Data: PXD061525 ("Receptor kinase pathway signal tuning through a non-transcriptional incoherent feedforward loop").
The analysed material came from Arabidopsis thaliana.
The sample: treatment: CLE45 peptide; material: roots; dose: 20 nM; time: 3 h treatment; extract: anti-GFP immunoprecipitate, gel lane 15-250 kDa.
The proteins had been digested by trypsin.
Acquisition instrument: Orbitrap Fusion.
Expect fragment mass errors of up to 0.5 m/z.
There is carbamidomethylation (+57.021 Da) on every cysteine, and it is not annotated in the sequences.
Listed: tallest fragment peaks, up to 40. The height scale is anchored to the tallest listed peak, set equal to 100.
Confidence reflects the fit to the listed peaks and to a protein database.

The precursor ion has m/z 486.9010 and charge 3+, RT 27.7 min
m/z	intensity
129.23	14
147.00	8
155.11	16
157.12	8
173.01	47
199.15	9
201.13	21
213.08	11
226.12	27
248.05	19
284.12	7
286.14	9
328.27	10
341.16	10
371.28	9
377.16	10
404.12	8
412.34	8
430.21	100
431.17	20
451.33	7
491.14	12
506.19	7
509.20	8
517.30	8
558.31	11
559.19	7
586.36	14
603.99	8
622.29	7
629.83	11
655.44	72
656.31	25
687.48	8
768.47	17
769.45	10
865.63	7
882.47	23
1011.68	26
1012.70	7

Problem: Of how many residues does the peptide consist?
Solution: Residue count: 13.

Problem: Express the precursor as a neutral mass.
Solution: Applying (m/z − 1.00728) × 3 yields 1457.681 Da.

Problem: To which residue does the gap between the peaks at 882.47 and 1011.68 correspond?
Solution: The residue mass of glutamate (E) is 129.04, which matches the gap of 129.21.

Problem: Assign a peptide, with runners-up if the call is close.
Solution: AESCENLPKPGEK (99%)

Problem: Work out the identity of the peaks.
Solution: y1 = 147.00, a2 = 173.01, b2 = 201.13, y6^2+ = 328.27, y4 = 430.21, y4 isotope = 431.17, b8^2+ = 451.33, y5 = 558.31, y10^2+ = 586.36, y11^2+ = 629.83, y6 = 655.44, y6 isotope = 656.31, y7 = 768.47, y7 isotope = 769.45, y8-NH3 = 865.63, y8 = 882.47, y9 = 1011.68, y9 isotope = 1012.70

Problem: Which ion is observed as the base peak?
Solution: You are looking at y4 at m/z 430.21, which corresponds to the last 4 residues (PGEK), charge 1+.

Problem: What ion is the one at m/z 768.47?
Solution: Peak at m/z 768.47, assigned y7: the last 7 residues (LPKPGEK), charge 1+.